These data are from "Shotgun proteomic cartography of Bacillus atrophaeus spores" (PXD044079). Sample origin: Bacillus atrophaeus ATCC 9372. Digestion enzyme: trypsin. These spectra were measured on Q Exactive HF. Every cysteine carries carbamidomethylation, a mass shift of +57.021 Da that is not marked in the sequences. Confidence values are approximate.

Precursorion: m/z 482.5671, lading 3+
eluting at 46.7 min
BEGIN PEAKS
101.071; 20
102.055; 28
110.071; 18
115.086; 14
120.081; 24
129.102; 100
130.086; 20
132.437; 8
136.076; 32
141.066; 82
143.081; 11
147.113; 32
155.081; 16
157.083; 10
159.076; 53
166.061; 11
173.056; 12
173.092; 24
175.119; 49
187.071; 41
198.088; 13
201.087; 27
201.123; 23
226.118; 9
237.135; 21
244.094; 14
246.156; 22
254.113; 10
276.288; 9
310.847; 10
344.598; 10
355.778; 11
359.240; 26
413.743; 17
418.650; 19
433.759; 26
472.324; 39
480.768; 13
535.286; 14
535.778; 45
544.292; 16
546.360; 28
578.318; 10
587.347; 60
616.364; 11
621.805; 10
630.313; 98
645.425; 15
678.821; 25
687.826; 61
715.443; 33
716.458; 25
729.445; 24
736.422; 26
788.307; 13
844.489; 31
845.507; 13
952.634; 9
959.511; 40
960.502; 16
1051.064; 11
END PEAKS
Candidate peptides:
- ADGDQDEKDLLAR: very high
Formula: C58H96N18O25 | Theoretical neutral mass: 1444.6794 Da | Explained intensity: 48% | Protein's organism: Bacillus atrophaeus | Measured neutral mass: 1444.679 Da | Stretches of unproven order: none
Fragment matches: imm. Q = 101.071, imm. E = 102.055, a2 = 159.076, internal DG = 173.056, y1 = 175.119, b2 = 187.071, b3 = 244.094, y2 = 246.156, y3 = 359.240, y7-18^2 = 413.743, y4 = 472.324, y9-18^2 = 535.286, y9-17^2 = 535.778, y9^2 = 544.292, y5 = 587.347, y11-17^2 = 621.805, y11^2 = 630.313, y12-18^2 = 678.821, y12^2 = 687.826, y6 = 715.443, y7 = 844.489, y8 = 959.511